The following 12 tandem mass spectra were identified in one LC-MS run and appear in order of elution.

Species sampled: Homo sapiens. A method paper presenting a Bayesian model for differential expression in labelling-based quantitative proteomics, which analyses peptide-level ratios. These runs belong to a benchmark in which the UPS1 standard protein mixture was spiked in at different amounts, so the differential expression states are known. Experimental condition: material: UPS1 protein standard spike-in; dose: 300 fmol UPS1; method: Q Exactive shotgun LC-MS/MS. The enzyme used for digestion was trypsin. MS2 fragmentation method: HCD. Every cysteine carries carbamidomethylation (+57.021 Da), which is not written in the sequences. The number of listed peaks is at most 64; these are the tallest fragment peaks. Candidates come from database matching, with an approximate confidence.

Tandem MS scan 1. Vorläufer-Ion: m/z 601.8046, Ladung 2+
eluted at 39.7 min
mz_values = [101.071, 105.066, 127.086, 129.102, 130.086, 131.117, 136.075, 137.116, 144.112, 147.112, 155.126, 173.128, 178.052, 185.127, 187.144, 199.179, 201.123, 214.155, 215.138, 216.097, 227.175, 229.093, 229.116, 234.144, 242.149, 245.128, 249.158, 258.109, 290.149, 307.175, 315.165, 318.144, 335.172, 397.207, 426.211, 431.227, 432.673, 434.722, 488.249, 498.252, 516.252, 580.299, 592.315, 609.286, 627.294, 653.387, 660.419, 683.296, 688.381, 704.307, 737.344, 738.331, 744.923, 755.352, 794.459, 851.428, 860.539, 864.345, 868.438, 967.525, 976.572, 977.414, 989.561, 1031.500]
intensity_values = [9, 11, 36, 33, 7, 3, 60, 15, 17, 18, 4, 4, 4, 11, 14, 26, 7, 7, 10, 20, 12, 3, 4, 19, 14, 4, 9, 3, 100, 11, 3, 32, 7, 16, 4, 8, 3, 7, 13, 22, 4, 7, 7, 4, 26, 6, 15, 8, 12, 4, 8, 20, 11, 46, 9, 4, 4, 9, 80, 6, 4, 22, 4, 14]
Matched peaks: 101.07 is immonium Q, 129.10 is y1-H2O, 130.09 is y1-NH3, 136.08 is immonium Y, 144.11 is a1, 147.11 is y1, 214.16 is int(LQ-CO), 234.14 is y2, 242.15 is int(LQ), 258.11 is int(QE), 307.18 is a2, 318.14 is b2-NH3, 335.17 is b2, 397.21 is y3, 426.21 is y7-NH3++, 431.23 is b3-NH3, 434.72 is y7++, 498.25 is y4, 516.25 is y8++, 609.29 is y5-H2O, 627.29 is y5, 737.34 is y6-H2O, 738.33 is y6-NH3, 755.35 is y6, 868.44 is y7, 1031.50 is y8
Putative IDs:
  [+43.0058]-KYLQETYSK [0.95]
  K[+43.0058]YLQETYSK [0.05]
Modifications: carbamylation on the N-terminus
Explained intensity: 52%

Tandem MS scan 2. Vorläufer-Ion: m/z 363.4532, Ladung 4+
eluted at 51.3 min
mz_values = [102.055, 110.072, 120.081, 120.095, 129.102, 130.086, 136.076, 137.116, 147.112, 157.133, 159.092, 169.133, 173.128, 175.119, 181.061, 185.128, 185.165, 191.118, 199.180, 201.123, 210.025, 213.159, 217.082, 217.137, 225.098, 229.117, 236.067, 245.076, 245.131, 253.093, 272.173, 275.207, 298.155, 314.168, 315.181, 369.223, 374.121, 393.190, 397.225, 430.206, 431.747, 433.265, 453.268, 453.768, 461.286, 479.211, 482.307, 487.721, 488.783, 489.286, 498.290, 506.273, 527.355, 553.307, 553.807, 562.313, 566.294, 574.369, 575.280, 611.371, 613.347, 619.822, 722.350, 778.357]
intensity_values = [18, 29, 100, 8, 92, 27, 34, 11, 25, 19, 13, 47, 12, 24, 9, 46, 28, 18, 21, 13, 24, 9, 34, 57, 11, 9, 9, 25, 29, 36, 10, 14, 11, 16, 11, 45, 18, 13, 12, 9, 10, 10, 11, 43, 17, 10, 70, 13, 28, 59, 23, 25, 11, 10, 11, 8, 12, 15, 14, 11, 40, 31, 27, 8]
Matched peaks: 102.06 is immonium E, 129.10 is y1-H2O, 130.09 is y1-NH3, 136.08 is immonium Y, 147.11 is y1, 159.09 is immonium W, 185.17 is a2, 213.16 is b2, 275.21 is y2, 374.12 is int(N[+0.9840]EE), 433.27 is y6++, 461.29 is y3, 488.78 is y7-H2O++, 553.31 is y8-H2O++, 553.81 is y8-H2O++ M+1, 562.31 is y8++, 574.37 is y4, 619.82 is y9++
Putative IDs:
  VIN[+0.9840]EEYKIWKK [0.99]
Modifications: deamidation on N3
Explained intensity: 27%

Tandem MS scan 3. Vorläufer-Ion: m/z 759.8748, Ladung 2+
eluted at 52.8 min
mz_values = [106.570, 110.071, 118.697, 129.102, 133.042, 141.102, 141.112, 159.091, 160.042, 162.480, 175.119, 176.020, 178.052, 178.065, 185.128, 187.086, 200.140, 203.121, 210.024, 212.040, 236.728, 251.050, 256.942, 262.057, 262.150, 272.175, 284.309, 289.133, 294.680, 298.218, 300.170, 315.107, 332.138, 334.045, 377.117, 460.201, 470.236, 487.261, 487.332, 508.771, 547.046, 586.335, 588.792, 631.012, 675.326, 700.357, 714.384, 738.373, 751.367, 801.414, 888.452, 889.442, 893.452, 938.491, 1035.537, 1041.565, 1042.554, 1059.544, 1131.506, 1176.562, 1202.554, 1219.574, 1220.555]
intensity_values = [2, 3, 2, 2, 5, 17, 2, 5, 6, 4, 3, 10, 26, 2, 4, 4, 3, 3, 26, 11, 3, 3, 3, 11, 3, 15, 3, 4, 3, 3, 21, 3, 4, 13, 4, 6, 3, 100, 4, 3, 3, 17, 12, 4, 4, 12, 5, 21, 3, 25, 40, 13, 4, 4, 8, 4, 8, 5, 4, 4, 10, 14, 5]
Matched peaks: 133.04 is immonium C(cam), 159.09 is immonium W, 175.12 is y1, 262.15 is y2, 272.18 is a2, 300.17 is b2, 332.14 is int(CK[+43.0058]), 460.20 is b3, 470.24 is y4-NH3, 487.26 is y4, 586.34 is y5, 714.38 is y6, 751.37 is parent-NH3++, 801.41 is y7, 888.45 is y8, 1059.54 is y9, 1202.55 is y10-NH3, 1219.57 is y10
Putative IDs:
  LWCK[+43.0058]SSQVPQSR [0.98]
Modifications: carbamylation on K4
Explained intensity: 49%

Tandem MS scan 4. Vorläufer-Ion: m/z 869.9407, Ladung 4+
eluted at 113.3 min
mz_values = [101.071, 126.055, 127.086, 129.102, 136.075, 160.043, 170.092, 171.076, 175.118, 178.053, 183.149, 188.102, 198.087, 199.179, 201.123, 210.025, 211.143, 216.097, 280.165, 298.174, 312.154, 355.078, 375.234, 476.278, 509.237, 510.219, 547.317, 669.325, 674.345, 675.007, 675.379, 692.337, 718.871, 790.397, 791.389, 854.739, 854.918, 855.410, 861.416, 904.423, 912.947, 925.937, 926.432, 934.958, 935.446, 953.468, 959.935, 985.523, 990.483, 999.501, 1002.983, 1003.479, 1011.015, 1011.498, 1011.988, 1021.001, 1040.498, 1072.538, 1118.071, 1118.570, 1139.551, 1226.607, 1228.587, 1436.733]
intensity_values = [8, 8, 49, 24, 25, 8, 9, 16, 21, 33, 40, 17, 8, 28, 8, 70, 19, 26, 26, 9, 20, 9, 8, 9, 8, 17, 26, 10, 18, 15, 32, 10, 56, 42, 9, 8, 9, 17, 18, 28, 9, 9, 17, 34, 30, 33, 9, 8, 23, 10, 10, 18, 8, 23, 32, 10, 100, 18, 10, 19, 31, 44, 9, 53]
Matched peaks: 101.07 is immonium Q, 136.08 is immonium Y, 175.12 is y1, 183.15 is int(PL-CO), 201.12 is int(SL), 211.14 is int(PL), 280.17 is int(PSL-H2O), 298.17 is int(PSL), 312.15 is int(PVD), 375.23 is y3, 476.28 is y4, 510.22 is b9-NH3++, 547.32 is y5, 675.38 is y6, 718.87 is y13++, 790.40 is y7, 935.45 is y8-H2O, 953.47 is y8, 1011.50 is b18-H2O++, 1011.99 is b18-NH3++, 1040.50 is y9, 1139.55 is y10, 1226.61 is y11, 1436.73 is y13
Putative IDs:
  [+43.0058]-QSPVDIDTHTAKYDPSLKPLSVSYDQATSLR as its M+1 isotope [0.90]
Modifications: carbamylation on the N-terminus
Explained intensity: 51%

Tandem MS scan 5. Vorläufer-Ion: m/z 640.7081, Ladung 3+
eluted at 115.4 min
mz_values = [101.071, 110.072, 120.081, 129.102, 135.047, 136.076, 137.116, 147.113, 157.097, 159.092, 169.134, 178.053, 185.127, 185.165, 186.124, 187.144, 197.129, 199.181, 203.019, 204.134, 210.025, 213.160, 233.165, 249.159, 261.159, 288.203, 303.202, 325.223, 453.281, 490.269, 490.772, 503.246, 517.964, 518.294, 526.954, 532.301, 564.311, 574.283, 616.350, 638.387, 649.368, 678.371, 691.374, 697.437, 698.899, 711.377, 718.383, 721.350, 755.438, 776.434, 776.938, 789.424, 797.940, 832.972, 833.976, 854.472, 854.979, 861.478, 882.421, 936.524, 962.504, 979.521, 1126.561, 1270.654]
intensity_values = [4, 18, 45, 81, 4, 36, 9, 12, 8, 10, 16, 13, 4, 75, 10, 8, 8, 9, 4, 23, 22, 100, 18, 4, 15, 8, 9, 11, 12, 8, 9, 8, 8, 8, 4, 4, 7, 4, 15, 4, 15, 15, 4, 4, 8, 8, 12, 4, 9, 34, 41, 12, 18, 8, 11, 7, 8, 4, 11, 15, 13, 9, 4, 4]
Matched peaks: 101.07 is immonium Q, 120.08 is immonium F, 129.10 is y1-H2O, 136.08 is immonium Y, 147.11 is y1, 186.12 is y2-H2O, 204.13 is y2, 303.20 is y3, 325.22 is int(PVK), 453.28 is int(PVKQ), 564.31 is y5, 678.37 is y11++, 711.38 is y6, 776.43 is y13++, 776.94 is y13++ M+1, 832.97 is y14++, 936.52 is y8
Putative IDs:
  [+43.0058]-VLIPVKQYPKFNFVGK [0.85]
  VLIPVKQYPK[+43.0058]FNFVGK [0.10]
Modifications: carbamylation on the N-terminus
Explained intensity: 39%

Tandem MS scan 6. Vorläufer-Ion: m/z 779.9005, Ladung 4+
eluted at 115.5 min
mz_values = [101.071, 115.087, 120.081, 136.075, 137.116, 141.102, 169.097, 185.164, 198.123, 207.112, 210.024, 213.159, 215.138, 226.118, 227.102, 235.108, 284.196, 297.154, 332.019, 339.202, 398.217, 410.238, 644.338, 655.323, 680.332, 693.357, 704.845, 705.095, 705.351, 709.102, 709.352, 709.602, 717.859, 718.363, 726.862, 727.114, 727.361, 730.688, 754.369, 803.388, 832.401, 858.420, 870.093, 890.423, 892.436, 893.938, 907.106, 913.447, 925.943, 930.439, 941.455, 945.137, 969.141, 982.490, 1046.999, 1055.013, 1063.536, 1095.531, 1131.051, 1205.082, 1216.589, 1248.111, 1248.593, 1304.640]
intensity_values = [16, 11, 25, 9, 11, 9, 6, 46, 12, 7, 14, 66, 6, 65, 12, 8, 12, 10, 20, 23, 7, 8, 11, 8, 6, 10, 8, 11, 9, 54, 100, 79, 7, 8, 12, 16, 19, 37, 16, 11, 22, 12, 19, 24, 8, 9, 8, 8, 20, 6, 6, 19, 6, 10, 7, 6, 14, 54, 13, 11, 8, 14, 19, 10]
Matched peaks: 101.07 is immonium Q, 120.08 is immonium F, 141.10 is int(AP-CO), 169.10 is int(AP), 185.16 is a2, 198.12 is int(PQ-CO), 207.11 is int(SF-CO), 213.16 is b2, 226.12 is int(PQ), 227.10 is int(PE), 235.11 is int(SF), 284.20 is b3, 297.15 is int(APQ), 339.20 is int(PQI), 410.24 is int(LAPQ), 644.34 is y11-H2O++, 655.32 is y17+++, 709.10 is y25++++, 709.35 is y12-NH3++, 717.86 is y12++, 718.36 is y6, 726.86 is y26++++, 727.11 is y26++++ M+1, 727.36 is y26++++ M+2, 730.69 is y19+++, 754.37 is y20+++, 803.39 is y21+++, 832.40 is y22+++, 858.42 is y15-CH4SO++, 870.09 is y23+++, 890.42 is y15++, 893.94 is y16-CH4SO++, 925.94 is y16++, 945.14 is y25+++, 982.49 is y17++, 1047.00 is y18++, 1063.54 is y19-CH4SO++, 1095.53 is y19++, 1131.05 is y20++, 1248.11 is y22++, 1304.64 is y23++
Putative IDs:
  VLAPQISFAPEIASEEERKGM[+15.9949]VAAWSQR [0.90]
Modifications: oxidation on M21
Explained intensity: 75%

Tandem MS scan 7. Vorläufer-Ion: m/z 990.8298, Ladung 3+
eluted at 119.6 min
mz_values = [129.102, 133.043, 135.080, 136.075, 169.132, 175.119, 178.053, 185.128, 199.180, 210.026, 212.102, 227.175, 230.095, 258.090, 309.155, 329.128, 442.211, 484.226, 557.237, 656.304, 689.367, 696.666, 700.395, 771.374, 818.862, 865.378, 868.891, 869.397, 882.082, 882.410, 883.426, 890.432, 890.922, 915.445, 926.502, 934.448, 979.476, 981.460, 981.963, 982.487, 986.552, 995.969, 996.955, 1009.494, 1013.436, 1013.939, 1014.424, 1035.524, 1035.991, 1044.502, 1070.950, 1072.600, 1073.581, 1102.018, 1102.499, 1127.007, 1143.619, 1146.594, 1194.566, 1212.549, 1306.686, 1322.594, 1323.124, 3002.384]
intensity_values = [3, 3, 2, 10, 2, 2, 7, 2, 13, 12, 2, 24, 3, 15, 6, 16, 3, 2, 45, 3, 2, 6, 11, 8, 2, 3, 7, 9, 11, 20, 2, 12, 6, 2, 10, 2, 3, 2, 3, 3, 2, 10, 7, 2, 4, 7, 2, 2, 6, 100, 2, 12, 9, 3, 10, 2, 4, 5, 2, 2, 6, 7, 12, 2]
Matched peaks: 133.04 is immonium C(cam), 136.08 is immonium Y, 175.12 is y1, 185.13 is int(AL), 199.18 is a2, 212.10 is int(PN), 227.18 is b2, 230.10 is int(PC-CO), 258.09 is int(PC), 309.16 is int(PPN), 329.13 is int(PCA), 442.21 is int(PCAL), 557.24 is int(PCALD), 700.40 is y6, 882.08 is y23+++, 882.41 is y23+++ M+1, 890.43 is y15++, 986.55 is y9, 995.97 is y17++, 1035.99 is y18-NH3++, 1044.50 is y18++, 1102.02 is y19++, 1127.01 is b20-NH3++, 1146.59 is y10, 1322.59 is y23++
Putative IDs:
  LLVPCALDPPNPNCYVCASKPEVTVR as its M+1 isotope [0.90]
Modifications: only the fixed ones
Explained intensity: 64%

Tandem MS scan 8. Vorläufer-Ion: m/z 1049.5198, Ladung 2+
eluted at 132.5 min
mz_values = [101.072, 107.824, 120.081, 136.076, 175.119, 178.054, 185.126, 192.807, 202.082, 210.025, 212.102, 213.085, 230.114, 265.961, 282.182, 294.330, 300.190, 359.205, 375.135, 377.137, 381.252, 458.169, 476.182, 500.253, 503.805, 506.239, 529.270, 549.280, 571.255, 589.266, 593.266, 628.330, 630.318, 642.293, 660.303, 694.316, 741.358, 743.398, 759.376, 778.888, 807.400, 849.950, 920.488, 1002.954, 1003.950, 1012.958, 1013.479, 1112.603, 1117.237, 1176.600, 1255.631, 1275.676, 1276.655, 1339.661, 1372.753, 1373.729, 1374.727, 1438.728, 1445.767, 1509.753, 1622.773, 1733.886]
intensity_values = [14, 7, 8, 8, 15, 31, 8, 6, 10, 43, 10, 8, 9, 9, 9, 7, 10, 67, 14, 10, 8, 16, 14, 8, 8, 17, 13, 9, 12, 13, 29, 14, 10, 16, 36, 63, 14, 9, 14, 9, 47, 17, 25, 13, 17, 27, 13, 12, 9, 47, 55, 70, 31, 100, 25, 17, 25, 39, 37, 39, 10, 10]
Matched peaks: 101.07 is immonium Q, 136.08 is immonium Y, 175.12 is y1, 212.10 is int(QT-H2O), 230.11 is int(QT), 359.21 is y3, 375.14 is b3, 458.17 is b4-H2O, 476.18 is b4, 506.24 is y4, 529.27 is y5-CH4SO, 571.26 is b5-H2O, 589.27 is b5, 593.27 is y5, 630.32 is y6-CH4SO, 642.29 is b6-H2O, 660.30 is b6, 694.32 is y6, 741.36 is b7-H2O, 759.38 is b7, 807.40 is y7, 920.49 is y8, 1112.60 is y10-CH4SO, 1176.60 is y10, 1275.68 is y11-CH4SO, 1339.66 is y11, 1438.73 is y12, 1445.77 is y13-CH4SO, 1509.75 is y13
Putative IDs:
  MDQTLAVYQQILTSM[+15.9949]PSR [0.99]
Modifications: oxidation on M15
Explained intensity: 62%

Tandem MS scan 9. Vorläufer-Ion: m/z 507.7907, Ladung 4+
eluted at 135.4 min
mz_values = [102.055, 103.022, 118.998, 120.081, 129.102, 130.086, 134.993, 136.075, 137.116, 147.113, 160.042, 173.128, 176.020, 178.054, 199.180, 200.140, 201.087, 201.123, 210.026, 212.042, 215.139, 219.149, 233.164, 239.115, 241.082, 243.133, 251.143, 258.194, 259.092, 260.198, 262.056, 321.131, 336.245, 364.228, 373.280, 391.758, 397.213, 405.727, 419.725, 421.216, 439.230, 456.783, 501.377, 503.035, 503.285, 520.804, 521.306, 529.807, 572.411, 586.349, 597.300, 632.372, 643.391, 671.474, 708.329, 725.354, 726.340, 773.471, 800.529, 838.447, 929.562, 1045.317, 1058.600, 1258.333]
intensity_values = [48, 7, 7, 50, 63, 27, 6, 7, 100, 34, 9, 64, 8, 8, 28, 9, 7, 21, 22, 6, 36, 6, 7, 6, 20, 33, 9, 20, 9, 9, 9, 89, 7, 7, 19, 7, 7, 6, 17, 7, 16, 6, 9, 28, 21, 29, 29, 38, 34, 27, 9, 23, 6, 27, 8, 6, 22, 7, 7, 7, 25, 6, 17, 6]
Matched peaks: 102.06 is immonium E, 129.10 is y1-H2O, 130.09 is y1-NH3, 147.11 is y1, 239.12 is b2-H2O, 260.20 is y2, 336.25 is y6++, 373.28 is y3, 391.76 is y7-H2O++, 419.73 is b8-H2O++, 439.23 is b4-NH3, 501.38 is y4, 503.04 is parent-H2O++++, 503.29 is parent-NH3++++, 520.80 is y9-H2O++, 521.31 is y9-H2O++ M+1, 529.81 is y9++, 572.41 is y5, 586.35 is y10++, 597.30 is b6-NH3, 671.47 is y6, 725.35 is b7-H2O, 726.34 is b7-NH3, 800.53 is y7, 838.45 is b8-H2O, 929.56 is y8, 1058.60 is y9
Putative IDs:
  QQKASAELIEEEVAKLLK as its M+1 isotope [0.90]
Modifications: none
Explained intensity: 46%

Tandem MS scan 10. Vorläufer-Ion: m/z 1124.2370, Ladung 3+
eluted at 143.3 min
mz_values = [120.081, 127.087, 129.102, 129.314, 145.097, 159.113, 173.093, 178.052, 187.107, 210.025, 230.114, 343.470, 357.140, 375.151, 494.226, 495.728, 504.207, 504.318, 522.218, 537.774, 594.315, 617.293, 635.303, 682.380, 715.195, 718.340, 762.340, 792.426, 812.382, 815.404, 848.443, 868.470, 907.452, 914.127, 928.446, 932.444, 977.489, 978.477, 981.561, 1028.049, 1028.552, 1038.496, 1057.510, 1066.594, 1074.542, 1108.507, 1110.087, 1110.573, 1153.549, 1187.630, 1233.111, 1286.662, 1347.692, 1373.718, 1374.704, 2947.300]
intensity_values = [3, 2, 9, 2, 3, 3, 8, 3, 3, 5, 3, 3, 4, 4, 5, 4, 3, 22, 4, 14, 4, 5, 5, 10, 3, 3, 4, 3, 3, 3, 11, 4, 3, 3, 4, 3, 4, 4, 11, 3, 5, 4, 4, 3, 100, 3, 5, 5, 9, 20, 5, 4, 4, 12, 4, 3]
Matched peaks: 120.08 is immonium F, 129.10 is y1-H2O, 145.10 is a2, 159.11 is int(VS-CO), 173.09 is b2, 187.11 is int(VS), 230.11 is int(QT), 357.14 is b4-H2O, 375.15 is b4, 494.23 is a5, 504.21 is b5-H2O, 504.32 is y4, 522.22 is b5, 537.77 is y10++, 594.32 is y11++, 617.29 is b6-H2O, 635.30 is b6, 718.34 is b7-H2O, 792.43 is y15-NH3++, 848.44 is y8, 907.45 is b8, 977.49 is y9, 1028.05 is y19++, 1028.55 is y19++ M+1, 1038.50 is b9, 1057.51 is y10-NH3, 1074.54 is y10, 1187.63 is y11, 1373.72 is y13
Putative IDs:
  TASDFITK[+43.0058]MDYPKQTQVSVLPEGGETPLFK [0.90]
Modifications: carbamylation on K8
Explained intensity: 71%

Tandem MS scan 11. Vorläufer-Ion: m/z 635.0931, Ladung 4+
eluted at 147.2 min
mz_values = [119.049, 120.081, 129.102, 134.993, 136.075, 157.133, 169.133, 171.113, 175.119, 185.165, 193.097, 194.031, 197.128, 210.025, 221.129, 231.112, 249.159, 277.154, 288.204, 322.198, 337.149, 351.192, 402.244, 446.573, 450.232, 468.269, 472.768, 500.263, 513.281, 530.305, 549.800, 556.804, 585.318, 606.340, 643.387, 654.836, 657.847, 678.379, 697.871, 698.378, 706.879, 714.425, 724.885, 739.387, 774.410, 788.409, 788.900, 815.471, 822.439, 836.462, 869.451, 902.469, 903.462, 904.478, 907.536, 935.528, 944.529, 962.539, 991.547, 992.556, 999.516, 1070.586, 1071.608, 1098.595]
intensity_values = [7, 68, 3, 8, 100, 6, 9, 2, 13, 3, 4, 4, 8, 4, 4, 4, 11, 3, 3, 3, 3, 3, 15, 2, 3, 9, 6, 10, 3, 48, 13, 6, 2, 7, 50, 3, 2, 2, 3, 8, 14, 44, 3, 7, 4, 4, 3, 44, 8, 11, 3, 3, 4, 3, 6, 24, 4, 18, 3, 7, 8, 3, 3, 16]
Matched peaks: 120.08 is immonium F, 136.08 is immonium Y, 169.13 is a2, 171.11 is int(GL), 175.12 is y1, 197.13 is b2, 249.16 is int(LY-CO), 277.15 is int(LY), 288.20 is y2, 322.20 is y5++, 402.24 is y3, 468.27 is b9++, 472.77 is y8-H2O++, 513.28 is y4-NH3, 530.31 is y4, 549.80 is b10++, 606.34 is b11++, 643.39 is y5, 654.84 is y12-H2O++, 697.87 is b14-H2O++, 706.88 is b14++, 714.43 is y6, 788.41 is b15++, 815.47 is y7, 822.44 is b8, 903.46 is b17-H2O++, 907.54 is a9, 935.53 is b9, 944.53 is y8-H2O, 962.54 is y8, 1098.60 is b10
Putative IDs:
  VPPRIDSGLYLGSGYFTAIQNLR [0.99]
Modifications: none
Explained intensity: 79%

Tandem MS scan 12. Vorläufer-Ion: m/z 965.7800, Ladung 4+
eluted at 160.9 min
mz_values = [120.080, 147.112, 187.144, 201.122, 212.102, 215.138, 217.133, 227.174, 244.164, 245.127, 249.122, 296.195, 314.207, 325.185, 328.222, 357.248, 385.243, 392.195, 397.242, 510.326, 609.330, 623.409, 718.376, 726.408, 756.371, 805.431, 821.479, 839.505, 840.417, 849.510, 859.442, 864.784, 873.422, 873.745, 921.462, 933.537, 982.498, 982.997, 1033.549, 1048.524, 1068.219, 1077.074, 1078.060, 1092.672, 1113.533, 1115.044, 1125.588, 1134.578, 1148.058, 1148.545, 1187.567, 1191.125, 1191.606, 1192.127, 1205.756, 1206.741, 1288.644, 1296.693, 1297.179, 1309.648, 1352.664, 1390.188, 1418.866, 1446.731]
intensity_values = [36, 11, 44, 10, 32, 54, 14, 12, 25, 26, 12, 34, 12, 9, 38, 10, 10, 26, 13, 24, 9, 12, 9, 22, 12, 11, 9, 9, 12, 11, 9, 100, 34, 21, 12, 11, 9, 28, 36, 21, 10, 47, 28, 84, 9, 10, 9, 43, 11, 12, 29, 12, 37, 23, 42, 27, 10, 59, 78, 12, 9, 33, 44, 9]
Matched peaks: 120.08 is immonium F, 147.11 is y1, 187.14 is a2, 215.14 is b2, 296.20 is int(LLS-H2O), 314.21 is int(LLS), 325.19 is int(PNI), 328.22 is b3, 510.33 is b5-H2O, 623.41 is b6-H2O, 718.38 is y19+++, 864.78 is y23+++, 933.54 is y8, 1033.55 is y18++, 1077.07 is y19++, 1125.59 is y20-H2O++, 1134.58 is y20++, 1191.13 is y21++, 1296.69 is y23++, 1352.66 is y24-NH3++
Putative IDs:
  TILLSIQSLLGEPNIDSPLNTHAAELWKNPTAFKK [0.90]
Modifications: none
Explained intensity: 40%